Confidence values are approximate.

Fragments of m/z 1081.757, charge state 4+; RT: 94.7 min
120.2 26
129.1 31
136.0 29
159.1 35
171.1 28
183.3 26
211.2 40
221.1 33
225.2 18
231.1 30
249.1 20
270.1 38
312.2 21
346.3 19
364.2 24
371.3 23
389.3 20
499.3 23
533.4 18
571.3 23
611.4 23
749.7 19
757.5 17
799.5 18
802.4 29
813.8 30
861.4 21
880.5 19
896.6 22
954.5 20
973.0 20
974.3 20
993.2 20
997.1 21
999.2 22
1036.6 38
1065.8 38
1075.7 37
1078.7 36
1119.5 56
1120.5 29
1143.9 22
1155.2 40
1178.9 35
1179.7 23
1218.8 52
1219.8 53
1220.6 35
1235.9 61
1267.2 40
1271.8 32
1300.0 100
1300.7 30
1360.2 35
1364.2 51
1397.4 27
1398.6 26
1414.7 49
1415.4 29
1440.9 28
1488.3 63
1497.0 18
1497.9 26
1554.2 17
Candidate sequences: {"FTDYGNYEEVLLSNIKPVQTEAWEEEGTYDHTIEFR at M+1": 0.25, "FTDYGNYEEVLLSNIKPVQTEAWEEEGTYDHTIEFR[+0.9840]": 0.20, "FTDYGNYEEVLLSN[+0.9840]IKPVQTEAWEEEGTYDHTIEFR": 0.05, "FTDYGNYEEVLLSNIKPVQ[+0.9840]TEAWEEEGTYDHTIEFR": 0.05}
Fragment annotation (first sequence): 120.2 -> immonium F, 136.0 -> immonium Y, 159.1 -> immonium W, 221.1 -> a2, 231.1 -> b2-H2O, 249.1 -> b2, 346.3 -> b3-H2O, 364.2 -> b3, 499.3 -> a4, 802.4 -> y6, 861.4 -> b7, 1119.5 -> b9, 1120.5 -> b9+i, 1155.2 -> y29³⁺, 1414.7 -> b24²⁺, 1497.0 -> y25²⁺

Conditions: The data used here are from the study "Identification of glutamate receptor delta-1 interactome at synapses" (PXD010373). Sample origin: Mus musculus. Recorded for this sample: strain: Swiss; material: brain synaptic membrane fraction; time: postnatal day 15; extract: immunoprecipitation, on-bead tryptic digest. The proteins were cleaved with trypsin. The instrument was Orbitrap Fusion Lumos, and the fragmentation method was HCD. Fragments were measured at unit resolution, so match them within 0.5 m/z.